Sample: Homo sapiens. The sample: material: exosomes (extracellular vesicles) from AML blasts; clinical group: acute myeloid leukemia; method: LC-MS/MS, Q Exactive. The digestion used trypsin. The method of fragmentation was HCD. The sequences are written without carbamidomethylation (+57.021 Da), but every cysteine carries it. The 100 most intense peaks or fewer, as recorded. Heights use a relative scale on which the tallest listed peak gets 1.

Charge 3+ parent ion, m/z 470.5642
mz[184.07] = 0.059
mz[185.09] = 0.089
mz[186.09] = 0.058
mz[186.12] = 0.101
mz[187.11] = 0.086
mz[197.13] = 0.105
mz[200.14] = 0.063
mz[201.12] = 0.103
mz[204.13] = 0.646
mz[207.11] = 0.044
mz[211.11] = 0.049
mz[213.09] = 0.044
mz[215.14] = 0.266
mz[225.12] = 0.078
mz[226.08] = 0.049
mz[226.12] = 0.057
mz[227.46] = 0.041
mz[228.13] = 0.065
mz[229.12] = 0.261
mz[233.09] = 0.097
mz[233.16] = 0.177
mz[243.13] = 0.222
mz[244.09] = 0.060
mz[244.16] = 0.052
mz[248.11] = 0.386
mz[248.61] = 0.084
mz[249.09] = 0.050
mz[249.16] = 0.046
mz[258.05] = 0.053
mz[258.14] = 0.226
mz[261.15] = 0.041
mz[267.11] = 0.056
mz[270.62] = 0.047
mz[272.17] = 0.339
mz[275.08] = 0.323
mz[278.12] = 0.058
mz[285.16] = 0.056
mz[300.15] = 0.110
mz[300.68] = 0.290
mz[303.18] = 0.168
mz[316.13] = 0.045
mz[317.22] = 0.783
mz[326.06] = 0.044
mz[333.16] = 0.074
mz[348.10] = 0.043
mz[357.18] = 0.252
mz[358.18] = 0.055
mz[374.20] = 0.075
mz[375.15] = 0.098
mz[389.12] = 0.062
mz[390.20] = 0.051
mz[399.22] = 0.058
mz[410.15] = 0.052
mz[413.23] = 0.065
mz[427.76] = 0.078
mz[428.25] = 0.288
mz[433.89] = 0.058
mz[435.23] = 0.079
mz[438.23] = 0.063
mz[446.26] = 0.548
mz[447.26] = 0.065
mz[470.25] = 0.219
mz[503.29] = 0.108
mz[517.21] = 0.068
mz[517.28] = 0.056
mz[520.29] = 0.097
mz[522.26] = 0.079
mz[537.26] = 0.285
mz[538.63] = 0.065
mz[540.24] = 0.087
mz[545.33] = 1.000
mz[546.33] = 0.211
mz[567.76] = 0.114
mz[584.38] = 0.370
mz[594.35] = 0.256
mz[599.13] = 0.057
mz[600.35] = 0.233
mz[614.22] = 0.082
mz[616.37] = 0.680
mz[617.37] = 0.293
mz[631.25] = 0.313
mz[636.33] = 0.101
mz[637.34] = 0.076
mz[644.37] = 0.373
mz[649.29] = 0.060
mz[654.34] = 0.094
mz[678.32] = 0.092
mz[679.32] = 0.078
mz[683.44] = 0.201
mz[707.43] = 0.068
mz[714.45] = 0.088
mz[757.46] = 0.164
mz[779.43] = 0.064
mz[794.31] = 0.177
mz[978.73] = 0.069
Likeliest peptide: IENCNYAVELGK
Probability: 0.50
Could also be: LENCNYAVELGK (0.50)
Neutral mass: 1408.671 Da
Ions assigned (best match): 186.12 -> y(2)-H2O, 187.11 -> y(2)-NH3, 201.12 -> int VE-CO, 204.13 -> y(2), 211.11 -> int VE-H2O, 215.14 -> a(2), 225.12 -> b(2)-H2O, 226.08 -> int EN-H2O, 229.12 -> int VE, 243.13 -> b(2), 244.09 -> int EN, 275.08 -> int NC, 278.12 -> int NY, 300.15 -> int AVE, 317.22 -> y(3), 357.18 -> b(3), 389.12 -> int NCN, 428.25 -> y(4)-H2O, 438.23 -> y(8)-H2O++, 446.26 -> y(4), 517.21 -> b(4), 545.33 -> y(5), 546.33 -> y(5) isotope, 614.22 -> b(5)-NH3, 616.37 -> y(6), 617.37 -> y(6) isotope, 631.25 -> b(5), 779.43 -> y(7), 794.31 -> b(6)